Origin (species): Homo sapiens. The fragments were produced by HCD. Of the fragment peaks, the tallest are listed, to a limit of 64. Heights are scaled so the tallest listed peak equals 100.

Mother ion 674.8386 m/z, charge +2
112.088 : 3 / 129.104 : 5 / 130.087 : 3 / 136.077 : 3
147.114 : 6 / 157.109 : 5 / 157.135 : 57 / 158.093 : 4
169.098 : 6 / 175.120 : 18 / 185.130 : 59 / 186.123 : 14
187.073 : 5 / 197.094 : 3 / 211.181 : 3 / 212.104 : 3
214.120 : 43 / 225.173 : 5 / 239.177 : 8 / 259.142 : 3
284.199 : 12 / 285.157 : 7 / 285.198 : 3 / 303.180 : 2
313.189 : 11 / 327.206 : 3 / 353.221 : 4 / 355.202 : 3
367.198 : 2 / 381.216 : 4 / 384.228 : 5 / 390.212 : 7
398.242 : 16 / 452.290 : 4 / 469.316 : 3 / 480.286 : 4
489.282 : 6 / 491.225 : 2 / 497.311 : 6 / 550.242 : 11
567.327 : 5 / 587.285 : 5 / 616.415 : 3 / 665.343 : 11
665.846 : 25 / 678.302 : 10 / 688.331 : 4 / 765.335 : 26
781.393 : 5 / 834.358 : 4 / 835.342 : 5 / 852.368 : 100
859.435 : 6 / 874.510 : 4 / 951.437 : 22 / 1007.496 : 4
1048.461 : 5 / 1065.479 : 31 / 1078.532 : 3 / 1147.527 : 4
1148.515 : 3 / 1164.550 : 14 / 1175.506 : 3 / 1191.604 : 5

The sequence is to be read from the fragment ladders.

A neutral mass of 1347.663 Da follows from the precursor at m/z 674.8386 with charge 2+.

y series, read from the C-terminus, beginning at water plus a proton (19.018):
y1 175.120: +156.102 = R
y2 303.180: +128.060 = Q
y3 390.212: +87.032 = S
y4 550.242: +160.030 = C(+57.02)
y5 678.302: +128.060 = Q
y6 765.335: +87.033 = S
y7 852.368: +87.033 = S
y8 951.437: +99.069 = V
y9 1065.479: +114.042 = N
y10 1164.550: +99.071 = V
From the last y ion to the whole peptide (MH+): 184.12 = a gap (could be A + L/I, in either order)

Stepping through the b ions from the N-terminus, beginning from a proton (1.007):
b2 185.130: +184.123 = a gap (could be A + L/I, in either order)
b3 284.199: +99.069 = V
b4 398.242: +114.043 = N
b5 497.311: +99.069 = V

These steps get as far as <gap 184.123>VNVSSQC(cam)SQR, leaving the gaps open.

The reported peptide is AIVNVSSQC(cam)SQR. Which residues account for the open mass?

AI accounts for the 184.123 gap (calc. 184.121).
The whole peptide comes to 1347.656 Da, against 1347.663 measured.

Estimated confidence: confident, 99%
Marked peaks:
y1+ 175.120
y2+ 303.180
y3+ 390.212
y4+ 550.242
y5+ 678.302
y6+ 765.335
y7+ 852.368
y8+ 951.437
y9+ 1065.479
y10+ 1164.550
b2+ 185.130
b3+ 284.199
b4+ 398.242
b5+ 497.311
y1-H2O+ 157.109
y1-NH3+ 158.093
y7-H2O+ 834.358
y7-NH3+ 835.342
y9-NH3+ 1048.461
y10-NH3+ 1147.527
b4-NH3+ 381.216
b5-NH3+ 480.286
a2+ 157.135
a5+ 469.316
VN-CO internal 186.123
VN internal 214.120
VNV internal 313.189
IVN internal 327.206
imm(R-NH3) 112.088